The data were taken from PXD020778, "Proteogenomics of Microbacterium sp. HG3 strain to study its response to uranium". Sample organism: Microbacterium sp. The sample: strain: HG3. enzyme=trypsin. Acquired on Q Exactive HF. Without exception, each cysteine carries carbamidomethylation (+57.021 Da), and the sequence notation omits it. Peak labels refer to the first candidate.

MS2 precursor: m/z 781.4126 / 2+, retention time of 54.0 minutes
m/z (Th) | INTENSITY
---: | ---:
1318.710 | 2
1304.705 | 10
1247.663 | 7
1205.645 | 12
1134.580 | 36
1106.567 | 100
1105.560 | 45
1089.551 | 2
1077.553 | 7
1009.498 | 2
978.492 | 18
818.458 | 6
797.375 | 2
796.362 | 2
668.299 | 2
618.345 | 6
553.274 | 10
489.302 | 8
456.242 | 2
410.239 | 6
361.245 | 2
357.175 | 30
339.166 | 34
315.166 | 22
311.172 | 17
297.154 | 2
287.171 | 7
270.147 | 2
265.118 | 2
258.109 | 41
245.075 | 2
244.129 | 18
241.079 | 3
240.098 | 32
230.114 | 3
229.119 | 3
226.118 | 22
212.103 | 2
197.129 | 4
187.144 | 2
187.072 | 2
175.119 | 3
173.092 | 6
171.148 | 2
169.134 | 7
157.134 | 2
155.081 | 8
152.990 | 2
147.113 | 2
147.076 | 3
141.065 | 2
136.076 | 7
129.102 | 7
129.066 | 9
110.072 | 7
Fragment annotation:
y1 +K 147.113
y3 +TL 361.245
y5 +GA 489.302
y6 +E 618.345
y8 +TV 818.458
y9 +C 978.492
y10 +V 1077.553
y11 +G 1134.580
y12 +I 1247.663
y13 +A 1318.710
b2 +AT 173.092
b3 +A 244.129
b4 +A 315.166
y1-H2O 129.102
b2-H2O 155.081
b3-H2O 226.118
b4-H2O 297.154
b5-H2O 410.239
a4 287.171
GAT-H2O internal 212.103
GAT internal 230.114
Proposed peptide: ATAAIGVCTVEGATLK
Confidence: very likely, 90%
Mods: only the fixed ones; Elemental formula: C66H116N18O23S; Theoretical neutral mass: 1560.8181 Da; Precursor mass error: -4.8 ppm; Cleavages seen: 11 of 15; Neutral mass: 1560.811 Da; Order taken from the database: A1-T2, T9-V10, G12-A13, T14-L15
Likely co-fragmented peptide: EQVVPVIQDTYNR [z=2] - y1 175.119, b2 258.109, b3 357.175, b4 456.242, y4 553.274, y5 668.299, y6 796.362, y9 1105.560